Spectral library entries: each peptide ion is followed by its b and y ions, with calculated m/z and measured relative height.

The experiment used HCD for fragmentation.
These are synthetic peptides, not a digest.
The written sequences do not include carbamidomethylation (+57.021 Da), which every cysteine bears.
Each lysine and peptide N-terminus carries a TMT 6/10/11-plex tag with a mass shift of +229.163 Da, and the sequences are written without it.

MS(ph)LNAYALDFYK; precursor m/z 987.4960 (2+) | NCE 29
361.211/0.38 (b1+)
376.276/0.44 (y1+)
528.209/0.23 (b2+)
539.339/0.26 (y2+)
641.293/0.08 (b3+)
686.407/1.00 (y3+)
755.336/0.21 (b4+)
801.434/0.32 (y4+)
826.373/0.17 (b5+)
914.518/0.26 (y5+)
985.556/0.39 (y6+)
989.436/0.21 (b6+)
1060.474/0.09 (b7+)
1148.619/0.29 (y7+)
1173.558/0.10 (b8+)
1219.656/0.21 (y8+)
1288.585/0.24 (b9+)
1333.699/0.21 (y9+)
1435.653/0.04 (b10+)
1446.783/0.25 (y10+)
1598.716/0.03 (b11+)

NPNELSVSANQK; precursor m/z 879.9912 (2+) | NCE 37
344.213/1.00 (b1+)
376.276/0.28 (y1+)
441.266/0.07 (b2+)
504.334/0.16 (y2+)
555.309/0.10 (b3+)
618.377/0.22 (y3+)
684.351/0.30 (b4+)
689.414/0.15 (y4+)
708.388/0.01 (y11++)
776.446/0.38 (y5+)
797.435/0.17 (b5+)
875.515/0.12 (y6+)
884.468/0.18 (b6+)
962.547/0.23 (y7+)
983.536/0.07 (b7+)
1070.568/0.05 (b8+)
1075.631/0.10 (y8+)
1141.605/0.03 (b9+)
1204.673/0.04 (y9+)
1255.648/0.03 (b10+)
1318.716/0.02 (y10+)
1383.707/0.02 (b11+)
1415.769/0.16 (y11+)

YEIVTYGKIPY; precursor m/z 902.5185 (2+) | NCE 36
279.134/0.14 (y2+)
392.218/0.01 (y3+)
393.234/0.16 (b1+)
522.276/0.47 (b2+)
635.360/0.30 (b3+)
706.913/1.00 (b8++)
734.429/0.24 (b4+)
763.455/0.43 (b9++)
806.497/0.08 (y5+)
811.982/0.02 (b10++)
835.476/0.14 (b5+)
969.561/0.04 (y6+)
998.540/0.05 (b6+)
1055.561/0.04 (b7+)
1070.608/0.06 (y7+)
1169.677/0.03 (y8+)
1282.761/0.01 (y9+)
1411.803/0.02 (y10+)
1412.819/0.02 (b8+)